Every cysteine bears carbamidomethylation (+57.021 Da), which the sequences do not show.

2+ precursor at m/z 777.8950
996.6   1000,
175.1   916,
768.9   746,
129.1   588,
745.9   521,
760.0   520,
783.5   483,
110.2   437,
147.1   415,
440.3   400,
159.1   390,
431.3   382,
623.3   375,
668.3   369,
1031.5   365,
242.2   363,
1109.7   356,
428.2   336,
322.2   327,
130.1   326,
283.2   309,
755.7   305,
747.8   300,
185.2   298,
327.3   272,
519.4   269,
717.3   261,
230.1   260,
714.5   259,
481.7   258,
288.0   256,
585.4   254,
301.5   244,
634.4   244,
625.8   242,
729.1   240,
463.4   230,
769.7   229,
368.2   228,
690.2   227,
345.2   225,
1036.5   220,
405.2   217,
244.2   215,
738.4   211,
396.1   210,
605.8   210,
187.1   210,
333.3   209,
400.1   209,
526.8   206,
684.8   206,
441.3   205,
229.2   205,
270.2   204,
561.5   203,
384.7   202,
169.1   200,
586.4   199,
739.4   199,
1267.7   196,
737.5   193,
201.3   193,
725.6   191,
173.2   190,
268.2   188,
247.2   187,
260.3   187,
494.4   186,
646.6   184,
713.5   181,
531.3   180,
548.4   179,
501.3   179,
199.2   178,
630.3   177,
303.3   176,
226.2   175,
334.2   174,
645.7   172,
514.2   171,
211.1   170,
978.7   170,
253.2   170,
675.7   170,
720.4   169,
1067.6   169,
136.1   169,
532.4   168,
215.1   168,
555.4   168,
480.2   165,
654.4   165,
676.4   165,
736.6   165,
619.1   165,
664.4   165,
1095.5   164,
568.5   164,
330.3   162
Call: DATGTINVDIDHKR 99%
Modified residues: none | Chemical formula: C64H107N21O24 | Precursor mass error: -2.8 ppm | Measured neutral mass: 1553.775 Da | Residues the ladder does not order: D1-A2, N7-V8, I10-D11
Peaks accounted for: 110.2: immonium H; 159.1: a2; 169.1: b2-H2O; 175.1: y1; 187.1: b2; 260.3: a3; 270.2: b3-H2O; 288.0: b3; 303.3: y2; 327.3: b4-H2O; 345.2: b4; 428.2: b5-H2O; 440.3: y3; 531.3: a6; 555.4: y4 or y9++; 634.4: y11++; 668.3: y5; 768.9: p-H2O++; 783.5: y6; 996.6: y8; 1109.7: y9; 1267.7: y11

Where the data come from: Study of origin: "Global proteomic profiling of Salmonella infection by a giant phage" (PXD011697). Enzyme: trypsin. Note that the instrument was Orbitrap Fusion Lumos. Expect fragment mass errors of up to 0.5 m/z.